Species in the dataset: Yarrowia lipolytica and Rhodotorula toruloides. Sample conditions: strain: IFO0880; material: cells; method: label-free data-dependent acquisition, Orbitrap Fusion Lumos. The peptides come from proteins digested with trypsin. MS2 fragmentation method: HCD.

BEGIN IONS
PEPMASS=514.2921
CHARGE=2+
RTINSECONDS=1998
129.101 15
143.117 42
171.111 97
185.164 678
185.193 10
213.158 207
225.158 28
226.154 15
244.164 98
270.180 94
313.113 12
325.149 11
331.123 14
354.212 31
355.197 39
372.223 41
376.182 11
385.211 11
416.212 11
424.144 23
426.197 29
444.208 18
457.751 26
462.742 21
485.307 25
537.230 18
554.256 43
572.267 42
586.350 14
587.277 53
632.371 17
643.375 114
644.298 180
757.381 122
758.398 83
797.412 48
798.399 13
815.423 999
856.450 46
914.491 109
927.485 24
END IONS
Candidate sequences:
1. LVGDGTIQPK 99%
Modifications: none
Molecular formula: C45H78N12O15
Error: -1.3 ppm
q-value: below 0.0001
Precursor neutral mass: 1026.570 Da
Marked peaks: y1-H2O+ = 129.101, a2+ = 185.164, b2+ = 213.158, y2-H2O+ = 226.154, y2+ = 244.164, b3+ = 270.180, int. GDGT = 331.123, y3-H2O+ = 354.212, y3-NH3+ = 355.197, y3+ = 372.223, b4+ = 385.211, y9++ = 457.751, y4+ = 485.307, y5+ = 586.350, y6+ = 643.375, y7+ = 758.398, y8-H2O+ = 797.412, y8-NH3+ = 798.399, y8+ = 815.423, y9+ = 914.491